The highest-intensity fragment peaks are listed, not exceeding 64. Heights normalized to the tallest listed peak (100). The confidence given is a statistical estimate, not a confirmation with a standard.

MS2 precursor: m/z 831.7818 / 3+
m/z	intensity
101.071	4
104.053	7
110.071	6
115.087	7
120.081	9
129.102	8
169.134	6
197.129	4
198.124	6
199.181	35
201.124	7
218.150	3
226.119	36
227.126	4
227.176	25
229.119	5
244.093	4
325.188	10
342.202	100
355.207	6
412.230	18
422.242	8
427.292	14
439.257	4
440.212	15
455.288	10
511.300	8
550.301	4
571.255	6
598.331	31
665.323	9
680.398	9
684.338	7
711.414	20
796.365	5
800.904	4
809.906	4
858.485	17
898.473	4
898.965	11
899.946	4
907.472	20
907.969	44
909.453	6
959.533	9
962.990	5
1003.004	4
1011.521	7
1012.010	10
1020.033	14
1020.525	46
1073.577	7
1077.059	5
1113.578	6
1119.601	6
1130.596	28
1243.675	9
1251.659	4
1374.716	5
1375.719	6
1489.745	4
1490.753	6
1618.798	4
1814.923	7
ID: LLDLPQPVQDMLGNTFISVGHAK
Match confidence: 99%
Formula: C112H181N29O33S; Calculated monoisotopic mass: 2492.3097 Da; Intensity explained: 83%; Cleavages seen: 17 of 22; Order not fixed by the main ion series: P5-Q6, P7-Q9, A22-K23
Interpreted peaks: [(101.07, "immonium Q"), (104.05, "immonium M"), (110.07, "immonium H"), (120.08, "immonium F"), (129.10, "y1-18"), (169.13, "internal PV-28"), (197.13, "internal PV"), (198.12, "internal PQ-28"), (199.18, "a2"), (201.12, "y2-17"), (218.15, "y2"), (226.12, "internal PQ"), (227.18, "b2"), (229.12, "internal LD"), (244.09, "internal QD"), (325.19, "internal QPV"), (342.20, "b3"), (355.21, "y3"), (412.23, "y4"), (422.24, "internal PQPV"), (427.29, "a4"), (439.26, "internal LDLP"), (440.21, "internal PVQD"), (455.29, "b4"), (511.30, "y5"), (550.30, "internal PQPVQ"), (571.26, "internal PVQDM"), (598.33, "y6"), (665.32, "internal PQPVQD"), (680.40, "b6"), (684.34, "internal PVQDML"), (711.41, "y7"), (858.49, "y8"), (907.47, "y17^2"), (907.97, "y17^2 iso1"), (959.53, "y9"), (962.99, "y18-17^2"), (1020.03, "y19^2"), (1073.58, "y10"), (1113.58, "y11-17"), (1119.60, "b10"), (1130.60, "y11"), (1243.68, "y12"), (1374.72, "y13"), (1375.72, "y13 iso1"), (1489.75, "y14"), (1490.75, "y14 iso1"), (1618.80, "b15-17")]

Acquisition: The sample comes from Akkermansia muciniphila ATCC BAA-835. The sample was digested using trypsin. The instrument was Orbitrap Exploris 480, and the fragmentation method was HCD.